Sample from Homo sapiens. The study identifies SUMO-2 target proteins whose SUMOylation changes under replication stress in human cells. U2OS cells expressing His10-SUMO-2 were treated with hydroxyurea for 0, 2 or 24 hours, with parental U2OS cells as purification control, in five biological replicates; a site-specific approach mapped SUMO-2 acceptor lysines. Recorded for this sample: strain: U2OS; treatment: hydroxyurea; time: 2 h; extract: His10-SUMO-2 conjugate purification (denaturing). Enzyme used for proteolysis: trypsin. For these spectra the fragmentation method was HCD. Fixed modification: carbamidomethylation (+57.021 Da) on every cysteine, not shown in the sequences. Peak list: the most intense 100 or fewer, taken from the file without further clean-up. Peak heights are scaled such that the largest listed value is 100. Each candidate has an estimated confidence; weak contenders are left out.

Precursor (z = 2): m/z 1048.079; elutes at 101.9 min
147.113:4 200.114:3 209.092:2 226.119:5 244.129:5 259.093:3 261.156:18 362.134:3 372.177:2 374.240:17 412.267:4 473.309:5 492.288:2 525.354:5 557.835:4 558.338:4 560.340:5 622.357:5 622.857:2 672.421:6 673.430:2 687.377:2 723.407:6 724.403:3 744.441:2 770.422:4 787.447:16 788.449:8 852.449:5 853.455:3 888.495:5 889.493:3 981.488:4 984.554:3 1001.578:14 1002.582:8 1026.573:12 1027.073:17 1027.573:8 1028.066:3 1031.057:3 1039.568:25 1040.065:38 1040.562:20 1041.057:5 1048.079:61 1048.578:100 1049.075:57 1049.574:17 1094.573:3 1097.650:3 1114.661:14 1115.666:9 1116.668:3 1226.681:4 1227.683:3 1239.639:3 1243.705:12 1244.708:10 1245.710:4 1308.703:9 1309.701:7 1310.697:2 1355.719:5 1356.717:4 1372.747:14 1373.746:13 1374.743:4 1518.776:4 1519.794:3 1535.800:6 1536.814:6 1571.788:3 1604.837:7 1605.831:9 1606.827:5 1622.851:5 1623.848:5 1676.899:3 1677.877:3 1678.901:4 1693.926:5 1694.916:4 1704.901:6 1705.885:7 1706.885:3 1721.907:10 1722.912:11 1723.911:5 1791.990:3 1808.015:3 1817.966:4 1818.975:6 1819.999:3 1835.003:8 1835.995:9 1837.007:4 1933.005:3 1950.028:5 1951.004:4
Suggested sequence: (carb)-RIVLFDTLLEEYSVLNK
Assignment confidence: 99%
Not ruled out: none close
PTMs: carbamylation on the N-terminus | Backbone bonds with an ion: 15 of 16 | From protein: CAAX prenyl protease 1 homolog (ZMPSTE24, O75844) | Measured neutral mass: 2094.143 Da
Peak annotations:
y1: 147.113
y2: 261.156
y3: 374.240
y4: 473.309
y5: 560.340
y6: 723.407
y7: 852.449
y8: 981.488
y9: 1094.573
y11: 1308.703
b1: 200.114
b3: 412.267
b4: 525.354
b5: 672.421
b6: 787.447
b7: 888.495
b8: 1001.578
b9: 1114.661
b9++: 557.835
b10: 1243.705
b10++: 622.357
b11: 1372.747
b12: 1535.800
b13: 1622.851
b14: 1721.907
b15: 1835.003
y2-NH3: 244.129
b6-NH3: 770.422
b8-NH3: 984.554
b8-H2O++: 492.288
b10-NH3: 1226.681
b11-NH3: 1355.719
b12-NH3: 1518.776
b13-H2O: 1604.837
b15-NH3: 1817.966
a14: 1693.926
prec-NH3++: 1039.568
prec++: 1048.079
internal EE: 259.093
internal LEE: 372.177
b9++ isotope: 558.338
b10++ isotope: 622.857
b5 isotope: 673.430
y6 isotope: 724.403
b6 isotope: 788.449
y7 isotope: 853.455
b7 isotope: 889.493
b8 isotope: 1002.582
prec-NH3++ isotope: 1040.065
prec-NH3++ 2nd isotope: 1040.562
prec-NH3++ 3rd isotope: 1041.057
prec++ isotope: 1048.578
prec++ 2nd isotope: 1049.075
prec++ 3rd isotope: 1049.574
b9 isotope: 1115.666
b9 2nd isotope: 1116.668
b10-NH3 isotope: 1227.683
b10 isotope: 1244.708
b10 2nd isotope: 1245.710
y11 isotope: 1309.701
y11 2nd isotope: 1310.697
b11-NH3 isotope: 1356.717
b11 isotope: 1373.746
b11 2nd isotope: 1374.743
b12 isotope: 1536.814
b13-H2O isotope: 1605.831
b13-H2O 2nd isotope: 1606.827
b13 isotope: 1623.848
a14 isotope: 1694.916
b14 isotope: 1722.912
b14 2nd isotope: 1723.911
b15-NH3 isotope: 1818.975
b15 isotope: 1835.995
b15 2nd isotope: 1837.007